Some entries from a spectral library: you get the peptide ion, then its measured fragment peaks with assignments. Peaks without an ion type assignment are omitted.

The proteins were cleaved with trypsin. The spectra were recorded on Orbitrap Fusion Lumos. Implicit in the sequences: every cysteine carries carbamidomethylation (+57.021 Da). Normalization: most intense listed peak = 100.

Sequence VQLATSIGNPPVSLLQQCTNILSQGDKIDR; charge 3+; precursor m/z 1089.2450
175.119 28.6 "y1"
211.107 12.6 "b2-NH3"
228.134 91.6 "b2"
242.149 11.6 "internal-QL"
284.158 11.8 "internal-PVS"
290.147 9.7 "y2"
294.182 29.3 "internal-PPV"
341.218 42.6 "b3"
381.213 16.7 "internal-PPVS"
412.254 8.0 "b4"
494.297 15.6 "internal-PPVSL"
531.324 41.0 "y4"
607.381 17.8 "internal-PPVSLL"
703.370 17.5 "y6"
831.439 15.5 "y7"
918.459 51.2 "y8"
1031.549 28.0 "y9"
1143.113 15.2 "y20²⁺"
1144.631 13.3 "y10"
1182.628 7.7 "y21-H2O²⁺"
1191.630 100.0 "y21²⁺"
1258.682 8.6 "y11"
1277.155 9.0 "y23²⁺"
1359.733 17.2 "y12"
1519.764 14.8 "y13"
1647.828 17.5 "y14"
2089.069 20.5 "y18"
2365.211 42.1 "y21-NH3"
2553.329 20.4 "y23"
Posterior probability: 0.99